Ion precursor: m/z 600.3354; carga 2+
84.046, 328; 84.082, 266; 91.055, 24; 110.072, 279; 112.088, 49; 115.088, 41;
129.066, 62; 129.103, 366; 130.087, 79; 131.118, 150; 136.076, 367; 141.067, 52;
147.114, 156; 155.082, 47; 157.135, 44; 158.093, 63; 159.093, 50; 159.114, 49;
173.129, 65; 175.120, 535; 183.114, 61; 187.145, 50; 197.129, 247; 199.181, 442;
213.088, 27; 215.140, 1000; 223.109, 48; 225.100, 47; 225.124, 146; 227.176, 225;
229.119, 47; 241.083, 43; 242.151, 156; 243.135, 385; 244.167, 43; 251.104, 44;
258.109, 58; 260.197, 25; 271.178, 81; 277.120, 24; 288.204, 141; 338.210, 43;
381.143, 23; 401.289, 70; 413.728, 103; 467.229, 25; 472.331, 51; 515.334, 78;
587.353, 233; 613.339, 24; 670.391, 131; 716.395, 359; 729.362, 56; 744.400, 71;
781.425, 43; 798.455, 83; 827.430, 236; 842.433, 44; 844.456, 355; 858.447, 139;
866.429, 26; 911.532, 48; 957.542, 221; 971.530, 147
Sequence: ELLQES(+27.99)ALIR
Estimated confidence: 0.90
Other candidates: -
PTMs: formylation on S6; Chemical formula: C52H90N14O18; Calculated monoisotopic mass: 1198.6558 Da; Precursor error: +0.4 ppm; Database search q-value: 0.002; Protein match: Heat shock protein 75 kDa, mitochondrial (TRAP1, Q12931); Position in protein: 403-412; Order not shown by the fragments: E1-L2
Peak labels:
* 175.120 = y1
* 288.204 = y2
* 401.289 = y3
* 472.331 = y4
* 587.353 = y5
* 716.395 = y6
* 844.456 = y7
* 957.542 = y8
* 243.135 = b2
* 158.093 = y1-NH3
* 271.178 = y2-NH3
* 827.430 = y7-NH3
* 413.728 = y7-H2O++
* 225.124 = b2-H2O
* 338.210 = b3-H2O
* 215.140 = a2
* 199.181 = int(LL-CO)
* 227.176 = int(LL)
* 242.151 = int(LQ)
* 258.109 = int(QE)
* 84.046 = immonium E-H2O
* 112.088 = immonium R-NH3

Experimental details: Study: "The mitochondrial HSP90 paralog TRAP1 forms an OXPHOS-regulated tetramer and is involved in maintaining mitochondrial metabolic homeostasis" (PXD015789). This sample is of Homo sapiens origin. The sample: strain: HEK293T; material: mitochondrial lysate pull-down; treatment: bait: TRAP1 wild type. Protease: trypsin. Spectra from Q Exactive, fragmentation method HCD.